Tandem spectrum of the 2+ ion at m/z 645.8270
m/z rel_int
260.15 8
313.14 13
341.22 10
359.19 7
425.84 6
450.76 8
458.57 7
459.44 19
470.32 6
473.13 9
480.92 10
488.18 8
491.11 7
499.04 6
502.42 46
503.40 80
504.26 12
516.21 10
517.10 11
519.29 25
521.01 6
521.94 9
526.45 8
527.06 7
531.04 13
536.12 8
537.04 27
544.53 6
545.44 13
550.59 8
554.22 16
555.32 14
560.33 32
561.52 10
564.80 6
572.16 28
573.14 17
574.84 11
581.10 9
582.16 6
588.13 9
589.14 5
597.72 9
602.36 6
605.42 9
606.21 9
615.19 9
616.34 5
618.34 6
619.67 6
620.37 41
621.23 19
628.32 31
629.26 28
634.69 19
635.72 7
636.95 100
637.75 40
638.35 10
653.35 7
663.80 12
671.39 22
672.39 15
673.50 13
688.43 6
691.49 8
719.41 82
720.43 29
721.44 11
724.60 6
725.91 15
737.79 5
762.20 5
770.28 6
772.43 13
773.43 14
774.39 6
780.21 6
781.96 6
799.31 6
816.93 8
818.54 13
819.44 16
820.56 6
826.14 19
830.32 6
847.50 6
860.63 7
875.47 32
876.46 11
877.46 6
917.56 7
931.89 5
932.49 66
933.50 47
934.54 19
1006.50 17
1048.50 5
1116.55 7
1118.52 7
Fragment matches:
260.15 → b3
341.22 → y3-H2O or b4-H2O
473.13 → b6
519.29 → y4
554.22 → b7-H2O
572.16 → b7
602.36 → y5-H2O
620.37 → y5
621.23 → y5 iso1
636.95 → parent-H2O++
653.35 → b8-H2O
671.39 → b8
719.41 → y6
720.43 → y6 iso1
772.43 → b9
818.54 → y7
875.47 → y8
876.46 → y8 iso1
932.49 → y9
933.50 → y9 iso1
1116.55 → b12
1118.52 → y11
Plausible peptides:
- GDSVGGVVTC(+57.02)IAR (near certain, 99%)
Modifications: carbamidomethylation on C10 | Monoisotopic mass: 1289.6398 Da | Precursor error: -0.3 ppm | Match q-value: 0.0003 | Source protein: Chorismate synthase (KP509_04G005500, A0A8T2UXA4)

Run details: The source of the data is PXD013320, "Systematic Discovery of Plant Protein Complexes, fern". In terms of species, the sample is from Ceratopteris richardii. Recorded for this sample: run type: fraction series; material: frond extract; extract: native extract, size exclusion chromatography. Digested with trypsin. Instrument of acquisition: Orbitrap Fusion. Fragment tolerance: 0.5 m/z.